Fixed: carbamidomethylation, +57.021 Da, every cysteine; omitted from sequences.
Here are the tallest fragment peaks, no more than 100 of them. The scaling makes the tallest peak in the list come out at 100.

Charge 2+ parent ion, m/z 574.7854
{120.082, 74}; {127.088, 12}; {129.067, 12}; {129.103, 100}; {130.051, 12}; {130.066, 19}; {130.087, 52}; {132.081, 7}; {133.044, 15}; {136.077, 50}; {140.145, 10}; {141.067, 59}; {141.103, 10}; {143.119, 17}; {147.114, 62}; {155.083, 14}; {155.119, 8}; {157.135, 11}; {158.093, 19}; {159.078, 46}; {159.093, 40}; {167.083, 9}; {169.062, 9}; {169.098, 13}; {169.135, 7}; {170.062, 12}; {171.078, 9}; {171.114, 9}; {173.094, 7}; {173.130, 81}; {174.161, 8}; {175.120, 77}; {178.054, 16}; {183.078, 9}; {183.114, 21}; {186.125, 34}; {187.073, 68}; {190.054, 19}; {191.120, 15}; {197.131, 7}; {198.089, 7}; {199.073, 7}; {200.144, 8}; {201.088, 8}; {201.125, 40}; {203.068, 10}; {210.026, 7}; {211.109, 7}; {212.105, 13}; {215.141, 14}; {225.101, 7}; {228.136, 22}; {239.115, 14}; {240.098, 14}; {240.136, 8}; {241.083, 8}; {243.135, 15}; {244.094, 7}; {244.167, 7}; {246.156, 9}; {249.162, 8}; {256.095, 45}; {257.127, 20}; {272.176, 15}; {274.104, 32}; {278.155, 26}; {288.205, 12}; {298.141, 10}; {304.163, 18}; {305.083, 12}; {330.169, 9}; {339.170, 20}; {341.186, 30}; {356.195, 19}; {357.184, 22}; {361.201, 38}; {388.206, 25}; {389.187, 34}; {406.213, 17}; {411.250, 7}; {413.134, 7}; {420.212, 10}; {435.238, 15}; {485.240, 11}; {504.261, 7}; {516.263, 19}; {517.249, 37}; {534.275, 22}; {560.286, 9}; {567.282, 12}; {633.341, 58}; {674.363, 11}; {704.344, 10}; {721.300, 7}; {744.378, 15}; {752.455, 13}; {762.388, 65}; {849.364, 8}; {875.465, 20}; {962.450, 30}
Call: ADSLEVQQMK
P(correct): 99%
Modified residues: none | Elemental formula: C47H81N13O18S | Error: +1.7 ppm | Intensity explained: 37% | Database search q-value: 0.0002 | Species: Homo sapiens | Precursor neutral mass: 1147.556 Da
Fragment annotation: {"y1-18": 129.103, "y1-17": 130.087, "y1": 147.114, "a2": 159.078, "b2-18": 169.062, "b2": 187.073, "b3-18": 256.095, "b3": 274.104, "y2": 278.155, "int. SLE": 330.169, "int. VQQ": 356.195, "y3-18": 388.206, "y3-17": 389.187, "y3": 406.213, "int. EVQQ": 485.240, "y4-18": 516.263, "y4-17": 517.249, "y4": 534.275, "y5": 633.341, "y6-18": 744.378, "y6": 762.388, "y7": 875.465}

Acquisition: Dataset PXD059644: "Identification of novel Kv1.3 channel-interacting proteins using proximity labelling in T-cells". The biological material was derived from Homo sapiens. Cells labelled with 200 µM biotin for 1 h, lysed in 8 M urea; streptavidin affinity purification or bulk lysate; trypsin/LysC digestion, HLB desalting; Evosep LC (30 samples/day), Q Exactive Plus, label-free DDA. The digestion used trypsin. The peak lists were processed by MaxQuant, which moves fragments of known charge to their 1+ m/z.